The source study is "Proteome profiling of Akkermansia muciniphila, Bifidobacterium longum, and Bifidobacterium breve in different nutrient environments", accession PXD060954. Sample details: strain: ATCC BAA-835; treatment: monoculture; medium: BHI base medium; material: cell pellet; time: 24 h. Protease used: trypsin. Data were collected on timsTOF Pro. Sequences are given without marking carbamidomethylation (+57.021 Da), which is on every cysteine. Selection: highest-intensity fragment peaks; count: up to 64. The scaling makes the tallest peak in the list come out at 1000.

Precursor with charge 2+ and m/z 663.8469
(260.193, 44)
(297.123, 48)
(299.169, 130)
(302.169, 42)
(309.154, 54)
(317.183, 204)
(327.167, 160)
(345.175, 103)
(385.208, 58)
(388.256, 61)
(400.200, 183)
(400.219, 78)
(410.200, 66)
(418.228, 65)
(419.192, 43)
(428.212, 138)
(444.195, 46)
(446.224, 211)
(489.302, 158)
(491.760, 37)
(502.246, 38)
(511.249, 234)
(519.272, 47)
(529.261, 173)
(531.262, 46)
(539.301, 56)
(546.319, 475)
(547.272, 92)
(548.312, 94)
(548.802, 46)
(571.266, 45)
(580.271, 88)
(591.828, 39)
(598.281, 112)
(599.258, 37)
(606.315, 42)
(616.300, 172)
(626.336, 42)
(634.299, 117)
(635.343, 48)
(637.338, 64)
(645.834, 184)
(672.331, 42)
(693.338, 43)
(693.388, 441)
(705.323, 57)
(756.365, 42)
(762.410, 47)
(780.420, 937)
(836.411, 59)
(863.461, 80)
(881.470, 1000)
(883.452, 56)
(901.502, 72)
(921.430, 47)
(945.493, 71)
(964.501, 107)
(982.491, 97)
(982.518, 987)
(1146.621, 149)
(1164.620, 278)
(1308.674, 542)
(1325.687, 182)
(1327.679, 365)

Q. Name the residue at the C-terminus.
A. Lysine (K).

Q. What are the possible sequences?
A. GSSLTTSFGTQLK
Estimated confidence: 99%

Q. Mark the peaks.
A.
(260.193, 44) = y2
(297.123, 48) = ?
(299.169, 130) = ?
(302.169, 42) = int SLT
(309.154, 54) = ?
(317.183, 204) = a4
(327.167, 160) = b4-H2O
(345.175, 103) = b4
(385.208, 58) = ?
(388.256, 61) = y3
(400.200, 183) = ?
(400.219, 78) = int GTQL
(410.200, 66) = ?
(418.228, 65) = a5
(419.192, 43) = ?
(428.212, 138) = b5-H2O
(444.195, 46) = ?
(446.224, 211) = b5
(489.302, 158) = y4
(491.760, 37) = y9 2+
(502.246, 38) = ?
(511.249, 234) = ?
(519.272, 47) = ?
(529.261, 173) = b6-H2O
(531.262, 46) = ?
(539.301, 56) = y10-H2O 2+
(546.319, 475) = y5
(547.272, 92) = b6
(548.312, 94) = y10 2+
(548.802, 46) = ?
(571.266, 45) = ?
(580.271, 88) = ?
(591.828, 39) = y11 2+
(598.281, 112) = ?
(599.258, 37) = ?
(606.315, 42) = ?
(616.300, 172) = b7-H2O
(626.336, 42) = y12-H2O 2+
(634.299, 117) = b7
(635.343, 48) = y12 2+
(637.338, 64) = ?
(645.834, 184) = ?
(672.331, 42) = ?
(693.338, 43) = ?
(693.388, 441) = y6
(705.323, 57) = ?
(756.365, 42) = ?
(762.410, 47) = y7-H2O
(780.420, 937) = y7
(836.411, 59) = ?
(863.461, 80) = y8-H2O
(881.470, 1000) = y8
(883.452, 56) = ?
(901.502, 72) = ?
(921.430, 47) = b10-H2O
(945.493, 71) = ?
(964.501, 107) = y9-H2O
(982.491, 97) = ?
(982.518, 987) = y9
(1146.621, 149) = ?
(1164.620, 278) = y11-H2O
(1308.674, 542) = ?
(1325.687, 182) = ?
(1327.679, 365) = ?

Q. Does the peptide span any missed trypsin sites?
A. Missed sites: 0.

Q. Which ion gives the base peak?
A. mz=881.470; ion=y8; description=the last 8 residues (TSFGTQLK), charge 1+

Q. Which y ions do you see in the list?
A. y2, y3, y4, y5, y6, y7, y8, y9, y10, y11 and y12.